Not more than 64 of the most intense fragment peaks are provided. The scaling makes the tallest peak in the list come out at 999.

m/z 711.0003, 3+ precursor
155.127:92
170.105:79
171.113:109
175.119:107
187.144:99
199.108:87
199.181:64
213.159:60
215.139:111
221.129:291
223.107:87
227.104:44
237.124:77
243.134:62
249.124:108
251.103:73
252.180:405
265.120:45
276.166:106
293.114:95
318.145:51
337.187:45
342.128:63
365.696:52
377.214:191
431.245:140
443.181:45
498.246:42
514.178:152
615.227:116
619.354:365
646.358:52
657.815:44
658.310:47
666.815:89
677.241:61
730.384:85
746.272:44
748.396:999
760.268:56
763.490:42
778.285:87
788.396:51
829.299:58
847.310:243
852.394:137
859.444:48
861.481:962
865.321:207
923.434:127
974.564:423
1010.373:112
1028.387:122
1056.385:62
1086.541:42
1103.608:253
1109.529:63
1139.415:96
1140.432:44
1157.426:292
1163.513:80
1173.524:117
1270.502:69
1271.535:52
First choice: TPEDGDYSYEIIEK(gg)TTR
Estimated probability: 99%
Modified residues: a diglycine remnant of ubiquitin on K14
Chemical formula: C91H139N23O36
Theoretical neutral mass: 2129.9753 Da
Share of listed intensity explained: 69%
Bonds covered: 13 of 16
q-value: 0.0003
Protein: Microtubule-associated protein 1B (MAP1B, P46821)
Position in protein: 1932-1948
Species: Homo sapiens
Order not shown by the fragments: T1-P2, E3-D4, G5-D6
Ion assignments:
  171.11 a2
  175.12 y1
  199.11 b2
  215.14 int(EI-CO)
  223.11 int(YS-CO)
  227.10 int(PE)
  243.13 int(EI)
  251.10 int(YS)
  265.12 int(YE-CO)
  276.17 y2
  293.11 int(YE)
  342.13 int(PED)
  365.70 y5-H2O(2+)
  377.21 y3
  431.25 y6(2+)
  443.18 b4
  514.18 int(PEDGD)
  615.23 b6
  619.35 y4
  677.24 int(PEDGDY)
  730.38 y5-H2O
  748.40 y5
  778.29 b7
  847.31 b8-H2O
  861.48 y6
  865.32 b8
  974.56 y7
  1010.37 b9-H2O
  1028.39 b9
  1103.61 y8
  1139.42 b10-H2O
  1157.43 b10
  1270.50 b11

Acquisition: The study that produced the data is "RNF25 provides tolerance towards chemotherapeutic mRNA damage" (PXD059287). The sample originates from Homo sapiens. Recorded for this sample: strain: HAP1; material: cells; dose: 5 µM; time: 4 hours; extract: diGly (ubiquitin remnant) peptide enrichment. Enzymatic digestion was performed using trypsin. Setup: Q Exactive Plus, HCD.